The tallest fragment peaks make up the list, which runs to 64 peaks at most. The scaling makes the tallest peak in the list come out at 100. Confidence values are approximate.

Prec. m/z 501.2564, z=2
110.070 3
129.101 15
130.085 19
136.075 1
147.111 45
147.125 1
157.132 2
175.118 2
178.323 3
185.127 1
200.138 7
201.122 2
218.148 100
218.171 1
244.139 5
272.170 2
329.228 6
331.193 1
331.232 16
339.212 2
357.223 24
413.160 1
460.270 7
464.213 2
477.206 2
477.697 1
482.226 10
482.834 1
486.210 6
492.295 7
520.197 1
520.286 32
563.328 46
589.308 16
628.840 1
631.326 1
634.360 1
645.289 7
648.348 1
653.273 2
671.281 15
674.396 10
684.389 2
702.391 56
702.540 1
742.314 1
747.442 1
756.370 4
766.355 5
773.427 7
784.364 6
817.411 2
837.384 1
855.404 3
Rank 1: RSIYC(+47.98)IAK
Estimated probability: 90%
Lower-ranked matches: none found
Modified residues: trioxidation on C5; Precursor error: -2.9 ppm; Matched intensity: 65%; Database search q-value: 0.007; Neutral mass: 1000.498 Da
Labelled peaks:
110.070 3 n/a
129.101 15 y1-H2O+
130.085 19 y1-NH3+
136.075 1 imm. Y
147.111 45 y1+
147.125 1 n/a
157.132 2 int(IA-CO)
175.118 2 n/a
178.323 3 n/a
185.127 1 int(IA)
200.138 7 y2-H2O+
201.122 2 y2-NH3+
218.148 100 y2+
218.171 1 n/a
244.139 5 b2+
272.170 2 n/a
329.228 6 a3+
331.193 1 n/a
331.232 16 y3+
339.212 2 b3-H2O+
357.223 24 b3+
413.160 1 n/a
460.270 7 n/a
464.213 2 y4-H2O+
477.206 2 n/a
477.697 1 n/a
482.226 10 y4+
482.834 1 n/a
486.210 6 n/a
492.295 7 a4+
520.197 1 n/a
520.286 32 b4+
563.328 46 n/a
589.308 16 n/a
628.840 1 n/a
631.326 1 n/a
634.360 1 n/a
645.289 7 y5+
648.348 1 n/a
653.273 2 b5-H2O+
671.281 15 b5+
674.396 10 n/a
684.389 2 n/a
702.391 56 n/a
702.540 1 n/a
742.314 1 n/a
747.442 1 n/a
756.370 4 a6+
766.355 5 b6-H2O+
773.427 7 n/a
784.364 6 b6+
817.411 2 n/a
837.384 1 b7-H2O+
855.404 3 b7+

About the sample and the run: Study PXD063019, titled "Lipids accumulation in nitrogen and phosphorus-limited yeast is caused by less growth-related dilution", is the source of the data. Organisms in this study: Yarrowia lipolytica and Rhodotorula toruloides. Protein cleavage by trypsin. Tandem mass spectra were obtained by HCD.